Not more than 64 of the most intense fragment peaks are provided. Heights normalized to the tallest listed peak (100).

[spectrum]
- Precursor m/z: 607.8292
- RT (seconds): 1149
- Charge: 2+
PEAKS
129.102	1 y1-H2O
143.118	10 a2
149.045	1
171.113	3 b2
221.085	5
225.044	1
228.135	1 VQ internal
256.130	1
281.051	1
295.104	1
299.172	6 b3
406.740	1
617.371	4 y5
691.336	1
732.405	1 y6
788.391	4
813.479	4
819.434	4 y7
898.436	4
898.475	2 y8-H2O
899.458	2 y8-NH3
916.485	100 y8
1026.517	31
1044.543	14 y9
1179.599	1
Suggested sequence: AVQPSDNISRK [very strong]
PTMs: none | Chemical formula: C50H87N17O18 | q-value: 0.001 | Neutral mass: 1213.644 Da

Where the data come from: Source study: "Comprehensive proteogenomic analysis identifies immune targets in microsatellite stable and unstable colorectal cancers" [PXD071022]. The sample comes from Homo sapiens. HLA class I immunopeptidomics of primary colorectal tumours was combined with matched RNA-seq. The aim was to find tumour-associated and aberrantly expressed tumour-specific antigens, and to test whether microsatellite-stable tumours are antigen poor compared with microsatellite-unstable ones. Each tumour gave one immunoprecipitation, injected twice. Conditions of this sample: material: primary tumor tissue (colon); clinical group: colorectal adenocarcinoma; extract: HLA class I peptides (W6/32 immunoprecipitation). The peptides went into the measurement without being digested by a protease. Data were collected on Orbitrap Ascend.